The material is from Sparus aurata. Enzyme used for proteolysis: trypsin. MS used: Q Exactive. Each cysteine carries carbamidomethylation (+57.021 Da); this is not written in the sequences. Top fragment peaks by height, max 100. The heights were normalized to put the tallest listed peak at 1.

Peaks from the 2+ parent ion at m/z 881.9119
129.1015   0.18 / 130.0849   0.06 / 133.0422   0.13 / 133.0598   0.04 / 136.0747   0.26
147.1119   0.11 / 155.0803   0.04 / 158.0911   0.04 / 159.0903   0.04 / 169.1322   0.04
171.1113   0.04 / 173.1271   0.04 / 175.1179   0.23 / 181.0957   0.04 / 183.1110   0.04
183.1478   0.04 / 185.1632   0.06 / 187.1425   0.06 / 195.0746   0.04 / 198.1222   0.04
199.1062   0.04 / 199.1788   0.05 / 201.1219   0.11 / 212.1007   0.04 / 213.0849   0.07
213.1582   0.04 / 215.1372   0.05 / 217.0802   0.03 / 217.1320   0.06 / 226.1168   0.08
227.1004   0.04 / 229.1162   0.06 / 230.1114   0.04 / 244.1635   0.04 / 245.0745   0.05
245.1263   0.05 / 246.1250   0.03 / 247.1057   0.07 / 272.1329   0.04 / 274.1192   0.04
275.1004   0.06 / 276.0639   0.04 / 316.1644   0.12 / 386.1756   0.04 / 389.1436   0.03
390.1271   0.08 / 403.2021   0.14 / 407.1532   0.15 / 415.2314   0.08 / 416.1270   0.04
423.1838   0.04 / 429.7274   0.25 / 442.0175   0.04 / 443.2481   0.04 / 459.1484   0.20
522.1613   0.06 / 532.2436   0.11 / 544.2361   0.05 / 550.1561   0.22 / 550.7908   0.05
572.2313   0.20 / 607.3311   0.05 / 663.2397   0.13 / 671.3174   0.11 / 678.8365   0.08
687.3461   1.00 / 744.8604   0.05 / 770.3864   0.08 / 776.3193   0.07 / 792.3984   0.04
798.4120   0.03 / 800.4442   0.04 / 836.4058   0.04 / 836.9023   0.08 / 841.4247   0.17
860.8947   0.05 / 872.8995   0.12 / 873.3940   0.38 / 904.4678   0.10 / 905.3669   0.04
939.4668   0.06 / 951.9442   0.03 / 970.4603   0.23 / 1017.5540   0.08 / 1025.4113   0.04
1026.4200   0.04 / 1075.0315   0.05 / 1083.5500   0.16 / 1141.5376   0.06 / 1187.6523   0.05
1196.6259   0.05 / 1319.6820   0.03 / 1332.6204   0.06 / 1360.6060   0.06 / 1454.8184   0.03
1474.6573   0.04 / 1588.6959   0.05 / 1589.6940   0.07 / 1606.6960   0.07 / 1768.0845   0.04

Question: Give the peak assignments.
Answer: y_1 +R 175.1179, y_3 +NN 403.2021, y_4 +E 532.2436, y_7^2 +AVR 429.7274, y_9^2 +LE 550.7908, y_10^2 +L 607.3311, y_11^2 +C 687.3461, y_12^2 +D 744.8604, b_2 +[Gln->pyro-Glu]-QY 275.1004, b_3 +D 390.1271, b_4 +C 550.1561, b_5 +L 663.2397, b_6 +L 776.3193, b_7 +E 905.3669, b_11 1360.6060, b_12 +N 1474.6573, b_13 +N 1588.6959, y_1-NH3 158.0911, y_2-NH3 272.1329, y_3-NH3 386.1756, y_5-NH3 671.3174, y_6-NH3 770.3864, y_7-NH3 841.4247, y_8-NH3 970.4603, y_9-NH3 1083.5500, y_10-NH3 1196.6259, y_11-NH3^2 678.8365, a_2 247.1057, a_4 522.1613, a_11 1332.6204, precursor-H2O^2 872.8995, precursor-NH3^2 873.3940, int AV 171.1113, int CL-CO 246.1250, int CL 274.1192, int DC 276.0639, int DCL 389.1436, imm(C(cam)) 133.0422, imm(Y) 136.0747, b_13 iso1 1589.6940

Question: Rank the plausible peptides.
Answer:
- [Gln->pyro-Glu]-QYDCLLEAVRENNR (confident, 99%)

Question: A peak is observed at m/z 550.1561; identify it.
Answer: m/z 550.1561 is due to b_4, that is, the first 4 residues (QYDC), charge 1+.

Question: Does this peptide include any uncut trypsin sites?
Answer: Yes: after R10 (1 in all).

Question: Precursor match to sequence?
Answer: The calculated value is m/z 881.9125, and the resulting error is -0.7 ppm.

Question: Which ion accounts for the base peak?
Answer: The peak at m/z 687.3461 is assigned to y_11^2, which represents the last 11 residues (CLLEAVRENNR), charge 2+.